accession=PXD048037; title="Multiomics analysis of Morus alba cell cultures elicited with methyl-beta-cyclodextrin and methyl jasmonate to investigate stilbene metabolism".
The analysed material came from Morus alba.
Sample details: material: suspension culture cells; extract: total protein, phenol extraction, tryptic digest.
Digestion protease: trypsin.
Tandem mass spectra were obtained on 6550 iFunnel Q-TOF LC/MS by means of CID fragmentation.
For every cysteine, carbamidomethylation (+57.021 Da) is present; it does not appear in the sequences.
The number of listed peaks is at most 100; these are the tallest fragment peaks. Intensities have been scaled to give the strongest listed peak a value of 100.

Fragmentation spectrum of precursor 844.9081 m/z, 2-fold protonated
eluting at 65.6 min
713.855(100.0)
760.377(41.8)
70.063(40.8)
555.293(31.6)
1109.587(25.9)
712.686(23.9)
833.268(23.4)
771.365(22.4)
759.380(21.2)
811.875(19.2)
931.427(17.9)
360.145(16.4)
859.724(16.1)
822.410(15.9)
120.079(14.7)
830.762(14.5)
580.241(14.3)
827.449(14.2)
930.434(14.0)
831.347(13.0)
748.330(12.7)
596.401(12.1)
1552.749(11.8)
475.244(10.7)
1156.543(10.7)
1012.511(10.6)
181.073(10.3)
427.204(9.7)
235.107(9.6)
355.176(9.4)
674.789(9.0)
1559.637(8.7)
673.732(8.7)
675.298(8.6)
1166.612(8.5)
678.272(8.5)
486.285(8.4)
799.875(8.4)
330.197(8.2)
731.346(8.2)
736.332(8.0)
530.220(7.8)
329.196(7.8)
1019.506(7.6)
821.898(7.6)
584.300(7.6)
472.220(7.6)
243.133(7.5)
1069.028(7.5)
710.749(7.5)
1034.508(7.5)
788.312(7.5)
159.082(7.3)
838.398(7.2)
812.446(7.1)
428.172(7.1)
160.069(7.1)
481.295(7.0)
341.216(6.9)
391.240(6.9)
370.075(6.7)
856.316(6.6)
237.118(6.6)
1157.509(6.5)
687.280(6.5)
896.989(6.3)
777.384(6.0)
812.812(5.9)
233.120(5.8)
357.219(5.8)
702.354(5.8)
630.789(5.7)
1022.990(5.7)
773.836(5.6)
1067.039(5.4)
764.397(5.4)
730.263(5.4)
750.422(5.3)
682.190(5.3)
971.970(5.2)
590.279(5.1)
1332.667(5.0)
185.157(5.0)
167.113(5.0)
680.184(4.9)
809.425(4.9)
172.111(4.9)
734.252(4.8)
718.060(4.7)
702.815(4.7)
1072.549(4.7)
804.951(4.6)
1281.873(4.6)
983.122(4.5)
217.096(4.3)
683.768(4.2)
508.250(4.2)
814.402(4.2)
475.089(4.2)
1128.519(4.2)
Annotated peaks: 329.196 (y3 +PGR); 759.380 (y7); 1012.511 (y10 +PGV); 1109.587 (y11 +P); 555.293 (y11^2); 1166.612 (y12 +G); 713.855 (y14^2 +PY); 771.365 (y15^2 +D); 580.241 (b5); 930.434 (b9); 235.107 (a2); 70.063 (immonium P); 120.079 (immonium F)
Candidate sequences:
  FDPYGPPGVPGFEPGR [high]
Mods: none
Elemental formula: C80H109N19O22
Bond coverage: 7 of 15
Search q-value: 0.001
Protein: PI31 proteasome regulator N-terminal domain-containing protein (L484_016942, W9QN69)
Precursor neutral mass: 1687.802 Da